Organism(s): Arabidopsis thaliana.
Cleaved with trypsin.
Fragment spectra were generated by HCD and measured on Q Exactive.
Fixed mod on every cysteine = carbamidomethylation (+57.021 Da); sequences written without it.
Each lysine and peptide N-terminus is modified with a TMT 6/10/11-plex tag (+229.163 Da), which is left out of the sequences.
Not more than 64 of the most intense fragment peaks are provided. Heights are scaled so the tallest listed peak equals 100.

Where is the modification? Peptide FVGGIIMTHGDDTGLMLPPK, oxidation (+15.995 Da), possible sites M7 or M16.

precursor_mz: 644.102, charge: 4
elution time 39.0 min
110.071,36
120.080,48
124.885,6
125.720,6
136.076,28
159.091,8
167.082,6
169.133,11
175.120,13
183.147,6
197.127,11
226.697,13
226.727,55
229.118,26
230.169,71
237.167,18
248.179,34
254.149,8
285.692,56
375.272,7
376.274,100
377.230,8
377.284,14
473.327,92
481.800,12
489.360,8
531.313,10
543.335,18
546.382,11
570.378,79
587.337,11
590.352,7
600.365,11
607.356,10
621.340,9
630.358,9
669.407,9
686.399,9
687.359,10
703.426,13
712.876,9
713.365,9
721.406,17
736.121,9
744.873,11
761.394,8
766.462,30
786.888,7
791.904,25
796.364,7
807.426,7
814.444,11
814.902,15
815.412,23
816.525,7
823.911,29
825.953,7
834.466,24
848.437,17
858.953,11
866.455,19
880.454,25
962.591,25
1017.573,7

M7 accounts for y8++ at 543.335, b14++ at 823.911 and b15++ at 880.454, which M16 cannot do. Localized to M7: FVGGIIM(+15.99)THGDDTGLMLPPK.

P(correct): 99%
Labelled peaks:
376.274 → y1
473.327 → y2
237.167 → y2++
570.378 → y3
285.692 → y3++
543.335 → y8++
377.230 → b1
590.352 → b4
703.426 → b5
816.525 → b6
687.359 → b11++
744.873 → b12++
823.911 → b14++
880.454 → b15++
814.902 → b14-H2O++
110.071 → immonium H
120.080 → immonium F
230.169 → intact tag
377.284 → y1 13C
815.412 → b14-H2O++ 13C